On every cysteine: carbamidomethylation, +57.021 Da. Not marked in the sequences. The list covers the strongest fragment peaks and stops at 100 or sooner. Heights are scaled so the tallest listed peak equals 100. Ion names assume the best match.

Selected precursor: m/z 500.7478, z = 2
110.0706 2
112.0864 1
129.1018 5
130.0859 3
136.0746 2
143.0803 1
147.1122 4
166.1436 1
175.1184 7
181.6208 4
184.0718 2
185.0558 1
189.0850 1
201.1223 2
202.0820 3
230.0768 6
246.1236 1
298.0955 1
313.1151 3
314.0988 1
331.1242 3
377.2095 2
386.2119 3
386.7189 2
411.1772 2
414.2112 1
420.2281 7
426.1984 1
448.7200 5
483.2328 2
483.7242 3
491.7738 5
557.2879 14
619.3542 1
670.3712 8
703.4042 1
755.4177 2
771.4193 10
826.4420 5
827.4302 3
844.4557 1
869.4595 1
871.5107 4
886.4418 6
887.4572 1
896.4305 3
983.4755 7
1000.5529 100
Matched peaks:
| m/z | ion |
|---|---|
| 147.1122 | y1 |
| 420.2281 | y3 |
| 557.2879 | y4 |
| 670.3712 | y5 |
| 771.4193 | y6 |
| 386.2119 | y6++ |
| 886.4418 | y7 |
| 230.0768 | b2 |
| 331.1242 | b3 |
| 129.1018 | y1-H2O |
| 130.0859 | y1-NH3 |
| 377.2095 | y6-H2O++ |
| 313.1151 | b3-H2O |
| 314.0988 | b3-NH3 |
| 426.1984 | b4-H2O |
| 202.0820 | a2 |
| 411.1772 | int(LHC) |
| 110.0706 | immonium H |
Best candidate: NDTLHCLK
ID confidence: firm, 99%
Modifications: only the fixed ones; Chemical formula: C41H69N13O14S; Calculated monoisotopic mass: 999.4808 Da; Precursor error: +0.3 ppm; Intensity explained: 32%; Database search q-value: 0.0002; From protein: Regulator of nonsense transcripts 2 (UPF2, Q9HAU5); Protein positions: 682-689; Species: Homo sapiens; Precursor neutral mass: 999.481 Da; Residues the ladder does not order: C6-L7

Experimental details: In terms of species, the sample is from Homo sapiens. Sample conditions: strain: HTR-8/SVneo; material: cell lysate; treatment: anti-HA immunoprecipitation; extract: anti-HA immunoprecipitate, in-gel tryptic digest. The digest was prepared with trypsin. The mass spectrometer was Orbitrap Eclipse. Charge deconvolution was applied to those fragments whose charge was readable.